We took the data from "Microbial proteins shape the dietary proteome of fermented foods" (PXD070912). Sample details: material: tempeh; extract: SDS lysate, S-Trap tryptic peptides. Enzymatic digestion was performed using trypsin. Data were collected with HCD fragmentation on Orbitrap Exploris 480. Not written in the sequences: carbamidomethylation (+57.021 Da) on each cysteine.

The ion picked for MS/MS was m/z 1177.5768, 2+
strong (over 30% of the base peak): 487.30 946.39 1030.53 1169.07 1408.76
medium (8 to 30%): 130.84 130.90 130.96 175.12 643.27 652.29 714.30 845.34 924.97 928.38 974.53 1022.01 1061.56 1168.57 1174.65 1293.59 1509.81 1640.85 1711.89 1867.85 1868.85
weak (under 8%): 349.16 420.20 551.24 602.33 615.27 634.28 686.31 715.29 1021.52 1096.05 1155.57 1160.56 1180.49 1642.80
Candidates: {"YMPNHAMTPHISGTTIDAQLR": "99%"}
Chemical formula: C101H160N30O31S2; Calculated monoisotopic mass: 2353.1307 Da; Backbone bonds with an ion: 13 of 20; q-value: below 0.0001; Residues the ladder does not order: P3-N4, P9-H10, G13-I16, A18-L20
Ion assignments: [(175.12, "y1+"), (349.16, "internal PNH"), (420.20, "internal PNHA"), (487.30, "y4+"), (551.24, "internal PNHAM"), (602.33, "y5+"), (615.27, "a5+"), (643.27, "b5+"), (652.29, "internal PNHAMT"), (686.31, "a6+"), (714.30, "b6+"), (845.34, "b7+"), (924.97, "y17++"), (928.38, "b8-H2O+"), (946.39, "b8+"), (974.53, "y9+"), (1021.52, "y19-H2O++"), (1022.01, "y19-NH3++"), (1030.53, "y19++"), (1061.56, "y10+"), (1096.05, "y20++"), (1168.57, "prec-H2O++"), (1169.07, "prec-NH3++"), (1174.65, "y11+"), (1293.59, "b11+"), (1408.76, "y13+"), (1509.81, "y14+"), (1640.85, "y15+"), (1711.89, "y16+"), (1867.85, "b17+"), (1868.85, "b17+ isotope")]